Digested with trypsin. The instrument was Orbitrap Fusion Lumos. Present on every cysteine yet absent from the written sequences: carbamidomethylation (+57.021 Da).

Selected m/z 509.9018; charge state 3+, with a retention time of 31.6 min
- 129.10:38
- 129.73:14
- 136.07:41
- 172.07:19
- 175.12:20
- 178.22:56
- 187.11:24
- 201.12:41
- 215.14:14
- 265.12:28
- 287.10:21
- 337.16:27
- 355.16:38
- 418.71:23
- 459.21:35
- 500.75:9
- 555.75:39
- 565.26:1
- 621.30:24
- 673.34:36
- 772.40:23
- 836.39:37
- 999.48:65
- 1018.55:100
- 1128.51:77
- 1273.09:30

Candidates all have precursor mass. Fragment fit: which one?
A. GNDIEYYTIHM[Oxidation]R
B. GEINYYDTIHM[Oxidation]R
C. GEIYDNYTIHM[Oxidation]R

Final answer: A, GNDIEYYTIHM[Oxidation]R. How many b and y ions match? 8 for A, 3 for B and 4 for C.

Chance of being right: 0.99
Peak labels: [(136.07, "Imm-Y"), (172.07, "b2"), (175.12, "y1"), (215.14, "int(TI)"), (265.12, "int(YT)"), (418.71, "y6²⁺"), (459.21, "y3"), (555.75, "y8-H2O²⁺"), (621.30, "y9²⁺"), (673.34, "y5"), (999.48, "y7"), (1128.51, "y8")]